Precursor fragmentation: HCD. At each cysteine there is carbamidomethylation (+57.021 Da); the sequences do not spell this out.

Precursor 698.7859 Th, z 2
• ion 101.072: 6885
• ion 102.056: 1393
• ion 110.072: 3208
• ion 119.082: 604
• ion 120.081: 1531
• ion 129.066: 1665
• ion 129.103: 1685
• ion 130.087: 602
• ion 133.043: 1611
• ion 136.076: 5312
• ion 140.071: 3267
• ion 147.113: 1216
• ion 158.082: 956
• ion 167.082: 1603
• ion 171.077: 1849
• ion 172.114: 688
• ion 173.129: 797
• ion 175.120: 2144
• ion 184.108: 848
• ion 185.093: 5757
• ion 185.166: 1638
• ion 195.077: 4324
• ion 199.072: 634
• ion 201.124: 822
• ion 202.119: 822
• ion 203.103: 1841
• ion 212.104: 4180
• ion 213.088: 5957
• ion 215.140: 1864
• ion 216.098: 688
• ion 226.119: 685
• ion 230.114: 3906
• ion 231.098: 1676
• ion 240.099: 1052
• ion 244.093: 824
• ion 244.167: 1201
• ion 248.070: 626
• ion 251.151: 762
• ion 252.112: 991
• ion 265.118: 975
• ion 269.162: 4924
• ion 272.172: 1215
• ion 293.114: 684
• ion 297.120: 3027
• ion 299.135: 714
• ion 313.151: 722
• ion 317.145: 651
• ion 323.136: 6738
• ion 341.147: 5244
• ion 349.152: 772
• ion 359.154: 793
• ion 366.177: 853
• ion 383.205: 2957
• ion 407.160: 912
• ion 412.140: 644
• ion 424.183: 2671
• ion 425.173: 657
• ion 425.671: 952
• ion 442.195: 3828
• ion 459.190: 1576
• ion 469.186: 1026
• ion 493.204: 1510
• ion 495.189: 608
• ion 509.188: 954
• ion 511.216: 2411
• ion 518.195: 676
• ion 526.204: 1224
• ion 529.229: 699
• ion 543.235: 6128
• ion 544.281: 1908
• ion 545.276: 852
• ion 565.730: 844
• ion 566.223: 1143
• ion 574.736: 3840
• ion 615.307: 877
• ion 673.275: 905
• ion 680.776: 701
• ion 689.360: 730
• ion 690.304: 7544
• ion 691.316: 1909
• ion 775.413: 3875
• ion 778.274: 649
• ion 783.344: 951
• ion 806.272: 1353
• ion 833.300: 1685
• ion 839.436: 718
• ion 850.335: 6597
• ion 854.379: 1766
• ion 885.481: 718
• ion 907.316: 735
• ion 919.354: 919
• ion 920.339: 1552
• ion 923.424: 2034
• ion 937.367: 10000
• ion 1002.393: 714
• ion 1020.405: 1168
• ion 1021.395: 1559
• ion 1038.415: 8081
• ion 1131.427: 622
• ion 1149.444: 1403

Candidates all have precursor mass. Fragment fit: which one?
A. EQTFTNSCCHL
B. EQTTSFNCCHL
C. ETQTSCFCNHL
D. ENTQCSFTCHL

ETQTSCFCNHL, candidate C. Matched fragment ions of the b and y series: 3 for A, 7 for B, 11 for C and 2 for D.

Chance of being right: 99%
Marked peaks: {"269.162": "y2", "383.205": "y3", "543.235": "y4", "690.304": "y5", "850.335": "y6", "425.671": "y6^2", "937.367": "y7", "469.186": "y7^2", "1038.415": "y8", "231.098": "b2", "359.154": "b3", "251.151": "y2-18", "366.177": "y3-17", "526.204": "y4-17", "673.275": "y5-17", "919.354": "y7-18", "920.339": "y7-17", "1020.405": "y8-18", "1021.395": "y8-17", "1149.444": "y9-17", "574.736": "y9-18^2", "213.088": "b2-18", "341.147": "b3-18", "442.195": "b4-18", "529.229": "b5-18", "102.056": "a1", "203.103": "a2", "202.119": "internal TQ-28", "212.104": "internal TQ-18", "230.114": "internal TQ", "248.070": "internal SC", "252.112": "internal NH", "299.135": "internal QTS-18", "317.145": "internal QTS", "412.140": "internal CNH", "101.072": "imm Q", "110.072": "imm H", "120.081": "imm F", "133.043": "imm C(cam)"}